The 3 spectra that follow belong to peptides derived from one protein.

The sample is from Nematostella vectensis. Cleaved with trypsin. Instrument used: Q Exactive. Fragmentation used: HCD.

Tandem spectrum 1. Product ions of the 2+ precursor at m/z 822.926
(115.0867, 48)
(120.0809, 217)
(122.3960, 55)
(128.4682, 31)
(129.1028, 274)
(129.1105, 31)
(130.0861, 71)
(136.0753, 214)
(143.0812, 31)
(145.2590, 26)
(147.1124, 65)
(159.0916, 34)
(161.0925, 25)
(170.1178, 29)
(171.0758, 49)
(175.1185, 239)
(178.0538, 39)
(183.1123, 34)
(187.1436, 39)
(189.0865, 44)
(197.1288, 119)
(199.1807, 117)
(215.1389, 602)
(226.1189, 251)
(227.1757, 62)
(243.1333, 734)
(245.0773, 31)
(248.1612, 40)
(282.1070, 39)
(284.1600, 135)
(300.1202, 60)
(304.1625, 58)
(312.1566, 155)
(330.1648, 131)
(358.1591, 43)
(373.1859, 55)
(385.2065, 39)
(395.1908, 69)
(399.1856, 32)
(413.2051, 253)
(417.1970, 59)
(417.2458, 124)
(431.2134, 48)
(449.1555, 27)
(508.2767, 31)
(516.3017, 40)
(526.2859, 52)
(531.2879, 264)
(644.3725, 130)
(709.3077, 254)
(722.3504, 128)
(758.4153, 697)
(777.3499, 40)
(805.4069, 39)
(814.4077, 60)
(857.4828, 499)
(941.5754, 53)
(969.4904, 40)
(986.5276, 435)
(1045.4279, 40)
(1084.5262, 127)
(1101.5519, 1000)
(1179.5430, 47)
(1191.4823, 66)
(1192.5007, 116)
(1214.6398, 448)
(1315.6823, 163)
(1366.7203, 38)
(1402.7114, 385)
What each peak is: y1 = 175.12, y2 = 304.16, y3 = 417.25, y4 = 531.29, y5 = 644.37, y6 = 758.42, y7 = 857.48, y8 = 986.53, y9 = 1101.55, y10 = 1214.64, y11 = 1315.68, y12 = 1402.71, b2 = 243.13, b3 = 330.16, b4 = 431.21, y8-NH3 = 969.49, y9-NH3 = 1084.53, b3-H2O = 312.16, b4-H2O = 413.21, b5-H2O = 526.29, a2 = 215.14, precursor-NH3^2 = 814.41, internal ST-CO = 161.09, internal ST-H2O = 171.08, internal ST = 189.09, internal DE = 245.08, internal LDE = 358.16, internal STLD = 417.20
Peptide: LESTLDEVNLNLER, 99%

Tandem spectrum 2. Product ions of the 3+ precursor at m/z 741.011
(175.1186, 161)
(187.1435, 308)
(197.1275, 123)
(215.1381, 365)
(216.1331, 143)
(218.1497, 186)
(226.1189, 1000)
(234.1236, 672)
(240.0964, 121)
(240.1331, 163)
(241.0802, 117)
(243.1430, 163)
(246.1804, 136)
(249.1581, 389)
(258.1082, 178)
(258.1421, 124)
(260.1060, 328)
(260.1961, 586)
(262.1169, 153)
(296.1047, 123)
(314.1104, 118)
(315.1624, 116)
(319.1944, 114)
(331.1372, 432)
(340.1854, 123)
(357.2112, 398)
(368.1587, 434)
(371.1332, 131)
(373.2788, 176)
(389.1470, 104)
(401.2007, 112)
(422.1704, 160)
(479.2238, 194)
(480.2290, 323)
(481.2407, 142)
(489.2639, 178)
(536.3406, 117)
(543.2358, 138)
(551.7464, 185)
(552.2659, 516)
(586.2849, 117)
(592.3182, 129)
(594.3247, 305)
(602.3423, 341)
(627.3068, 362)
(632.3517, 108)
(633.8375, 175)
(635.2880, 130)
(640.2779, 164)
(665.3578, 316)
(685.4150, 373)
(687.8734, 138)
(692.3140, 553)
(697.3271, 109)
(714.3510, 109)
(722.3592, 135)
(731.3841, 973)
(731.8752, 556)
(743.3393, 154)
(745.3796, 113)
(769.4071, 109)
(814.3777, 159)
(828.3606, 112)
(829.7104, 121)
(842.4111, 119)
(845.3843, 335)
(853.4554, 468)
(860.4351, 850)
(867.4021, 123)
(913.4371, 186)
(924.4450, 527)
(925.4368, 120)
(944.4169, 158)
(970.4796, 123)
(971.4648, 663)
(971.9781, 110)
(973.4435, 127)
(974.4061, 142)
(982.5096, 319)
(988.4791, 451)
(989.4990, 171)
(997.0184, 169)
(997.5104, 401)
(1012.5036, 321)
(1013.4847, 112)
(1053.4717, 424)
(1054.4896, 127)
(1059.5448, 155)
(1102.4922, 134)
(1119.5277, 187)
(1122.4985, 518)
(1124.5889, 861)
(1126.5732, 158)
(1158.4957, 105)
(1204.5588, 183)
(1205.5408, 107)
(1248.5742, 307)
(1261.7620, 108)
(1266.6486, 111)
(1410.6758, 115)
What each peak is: y2 = 246.18, y4 = 489.26, y5 = 602.34, y6 = 731.38, y7 = 860.44, y8 = 988.48, y9 = 1119.53, y10 = 1248.57, b2 = 216.13, b5 = 586.28, b6 = 714.35, b7 = 845.38, b8 = 973.44, b9 = 1102.49, b9^2 = 551.75, y3-NH3 = 357.21, y7-H2O = 842.41, y8-H2O = 970.48, y8-NH3 = 971.46, b6-NH3 = 697.33, b7-NH3 = 828.36, b9-NH3^2 = 543.24, internal MQE-H2O = 371.13, internal MQE = 389.15
Peptide: SKQNQQMQEMQEELDQVK, 99%

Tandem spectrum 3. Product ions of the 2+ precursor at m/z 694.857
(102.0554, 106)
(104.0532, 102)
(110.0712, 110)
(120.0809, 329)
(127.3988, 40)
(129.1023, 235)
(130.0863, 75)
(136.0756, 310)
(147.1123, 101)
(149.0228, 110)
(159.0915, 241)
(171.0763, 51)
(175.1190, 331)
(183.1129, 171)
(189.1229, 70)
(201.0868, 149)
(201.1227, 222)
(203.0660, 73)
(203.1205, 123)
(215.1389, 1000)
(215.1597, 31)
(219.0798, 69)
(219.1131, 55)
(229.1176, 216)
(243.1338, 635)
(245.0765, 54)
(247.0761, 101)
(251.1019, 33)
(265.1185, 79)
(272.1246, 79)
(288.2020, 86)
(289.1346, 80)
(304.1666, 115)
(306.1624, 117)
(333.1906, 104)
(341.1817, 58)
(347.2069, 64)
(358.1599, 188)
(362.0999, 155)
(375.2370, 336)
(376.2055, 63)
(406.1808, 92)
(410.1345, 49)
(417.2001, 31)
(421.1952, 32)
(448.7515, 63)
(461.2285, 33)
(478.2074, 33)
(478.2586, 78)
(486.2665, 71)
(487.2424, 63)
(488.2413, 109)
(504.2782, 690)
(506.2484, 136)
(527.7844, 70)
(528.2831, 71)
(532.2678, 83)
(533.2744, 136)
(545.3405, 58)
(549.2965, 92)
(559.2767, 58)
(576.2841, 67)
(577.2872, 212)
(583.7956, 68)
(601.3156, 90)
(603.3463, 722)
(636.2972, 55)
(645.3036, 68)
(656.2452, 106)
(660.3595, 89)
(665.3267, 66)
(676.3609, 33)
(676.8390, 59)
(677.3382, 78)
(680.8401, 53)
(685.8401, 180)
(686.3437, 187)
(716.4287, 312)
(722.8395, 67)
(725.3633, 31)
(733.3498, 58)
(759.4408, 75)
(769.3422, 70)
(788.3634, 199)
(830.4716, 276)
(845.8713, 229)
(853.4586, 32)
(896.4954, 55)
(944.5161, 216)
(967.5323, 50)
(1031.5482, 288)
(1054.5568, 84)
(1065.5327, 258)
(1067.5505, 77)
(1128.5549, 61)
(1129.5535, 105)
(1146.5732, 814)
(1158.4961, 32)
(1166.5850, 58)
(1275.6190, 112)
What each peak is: y1 = 175.12, y2 = 288.20, y3 = 375.24, y4 = 504.28, y5 = 603.35, y6 = 716.43, y7 = 830.47, y8 = 944.52, y9 = 1031.55, y10 = 1146.57, y11 = 1275.62, b2 = 243.13, b3 = 358.16, y4-H2O = 486.27, y10-H2O = 1128.55, y10-NH3 = 1129.55, b7-NH3 = 769.34, a2 = 215.14, precursor-NH3^2 = 686.34, internal SL-H2O = 183.11, internal SL = 201.12, internal DS = 203.07, internal VE = 229.12, internal ED = 245.08, Imm-E = 102.06
Peptide: LEDSNNLVESLR, 99%

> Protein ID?
Myosin motor domain-containing protein (NEMVEDRAFT_v1g60683, A7RUF8).

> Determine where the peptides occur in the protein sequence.
LESTLDEVNLNLER (309-322), LEDSNNLVESLR (376-387), SKQNQQMQEMQEELDQVK (476-493).

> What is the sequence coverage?
Of 513 residues, they cover 44 (9%).